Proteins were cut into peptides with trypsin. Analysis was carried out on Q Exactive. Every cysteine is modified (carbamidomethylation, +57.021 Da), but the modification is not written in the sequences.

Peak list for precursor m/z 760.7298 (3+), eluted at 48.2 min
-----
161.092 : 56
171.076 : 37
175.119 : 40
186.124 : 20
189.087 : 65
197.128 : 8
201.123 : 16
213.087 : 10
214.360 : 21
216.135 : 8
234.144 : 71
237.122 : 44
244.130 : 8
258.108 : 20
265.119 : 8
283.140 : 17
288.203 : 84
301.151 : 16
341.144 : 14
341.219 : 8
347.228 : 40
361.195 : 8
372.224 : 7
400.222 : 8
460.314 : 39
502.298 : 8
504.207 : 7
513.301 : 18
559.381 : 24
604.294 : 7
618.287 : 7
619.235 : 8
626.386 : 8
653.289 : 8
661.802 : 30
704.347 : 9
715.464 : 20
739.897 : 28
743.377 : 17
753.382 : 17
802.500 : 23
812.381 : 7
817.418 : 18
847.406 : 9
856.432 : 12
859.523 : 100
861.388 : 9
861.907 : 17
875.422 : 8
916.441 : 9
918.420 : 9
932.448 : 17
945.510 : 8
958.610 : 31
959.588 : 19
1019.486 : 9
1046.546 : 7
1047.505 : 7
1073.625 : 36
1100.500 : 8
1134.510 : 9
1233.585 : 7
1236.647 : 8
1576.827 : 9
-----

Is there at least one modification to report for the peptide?
No modification to report.

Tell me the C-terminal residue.
K = lysine.

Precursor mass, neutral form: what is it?
By the relation M = (m/z − 1.00728) × 3, M is 2279.168 Da.

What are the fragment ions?
234.144 (y2 +SK), 347.228 (y3 +L), 460.314 (y4 +L), 559.381 (y5 +V), 715.464 (y7 +GV), 802.500 (y8 +S), 859.523 (y9 +G), 958.610 (y10 +V), 1073.625 (y11 +D), 1576.827 (y15), 945.510 (y18^2 +GKK), 1046.546 (y20^2 +SD), 189.087 (b2 +ST), 704.347 (b7), 916.441 (b9 +PD), 604.294 (b11^2 +QY), 661.802 (b12^2 +D), 861.388 (b17^2), 216.135 (y2-18), 171.076 (b2-18), 258.108 (b3-18), 653.289 (b12-17^2), 161.092 (a2), 186.124 (int GK), 201.123 (int LS), 213.087 (int PD), 244.130 (int VGS), 301.151 (int DGK), 341.144 (int PDQ), 504.207 (int PDQY), 619.235 (int PDQYD)

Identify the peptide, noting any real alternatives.
STSDGKKPDQYDVGSGVVLLSK
Probability correct: 99%
Next best: n/a

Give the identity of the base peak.
mz=859.523; ion=y9; description=the last 9 residues (GSGVVLLSK), charge 1+

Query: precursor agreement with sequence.
The theoretical value, m/z 760.7288, yields a relative error of +1.3 ppm.

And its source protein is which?
Uncharacterized protein (DPMN_074240, A0A9D4BDW3), residues 440 to 461.

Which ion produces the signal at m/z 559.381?
It is y5 at m/z 559.381: the last 5 residues (VLLSK), charge 1+.